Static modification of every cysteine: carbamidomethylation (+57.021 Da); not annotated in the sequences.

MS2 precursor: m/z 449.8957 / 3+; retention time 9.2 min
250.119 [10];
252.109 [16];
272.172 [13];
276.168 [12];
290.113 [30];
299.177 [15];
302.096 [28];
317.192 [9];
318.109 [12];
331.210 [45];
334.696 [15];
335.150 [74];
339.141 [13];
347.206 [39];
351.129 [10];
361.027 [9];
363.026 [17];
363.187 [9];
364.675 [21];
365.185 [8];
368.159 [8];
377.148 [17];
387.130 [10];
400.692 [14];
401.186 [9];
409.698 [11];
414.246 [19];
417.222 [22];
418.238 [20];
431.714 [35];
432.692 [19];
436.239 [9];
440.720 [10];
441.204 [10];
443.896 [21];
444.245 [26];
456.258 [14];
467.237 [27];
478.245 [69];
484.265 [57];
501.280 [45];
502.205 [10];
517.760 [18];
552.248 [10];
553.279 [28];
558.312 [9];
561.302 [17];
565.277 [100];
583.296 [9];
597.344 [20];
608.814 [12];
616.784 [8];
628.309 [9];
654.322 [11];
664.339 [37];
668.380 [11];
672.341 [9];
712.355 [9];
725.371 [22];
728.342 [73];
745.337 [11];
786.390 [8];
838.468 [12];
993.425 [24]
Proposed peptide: ELATAHAAHEAAR (0.99)
Modifications: none; Elemental formula: C56H90N20O19; Theoretical neutral mass: 1346.6691 Da; Precursor error: -2.8 ppm; Matched intensity: 21%; Cleavages seen: 8 of 12; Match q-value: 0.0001; Taxon: Myxococcus xanthus
Matched peaks: y3 = 317.192; y7^2 = 363.187; y8^2 = 431.714; precursor-H2O^3 = 443.896; y9^2 = 467.237; y10^2 = 517.760; y11^2 = 553.279; y5-H2O = 565.277; y5 = 583.296; y6 = 654.322; y7 = 725.371

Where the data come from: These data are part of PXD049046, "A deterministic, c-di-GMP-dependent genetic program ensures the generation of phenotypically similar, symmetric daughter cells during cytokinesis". The sample analysed here came from Myxococcus xanthus. Sample conditions: material: cells; treatment: biotin 100 µM and cephalexin 35 µg/ml; time: 4 h; medium: 1% CTT liquid medium; extract: streptavidin enrichment of biotinylated proteins, on-bead tryptic digest. The enzyme used for digestion was trypsin. Fragment spectra were generated by HCD and measured on Orbitrap Exploris 480.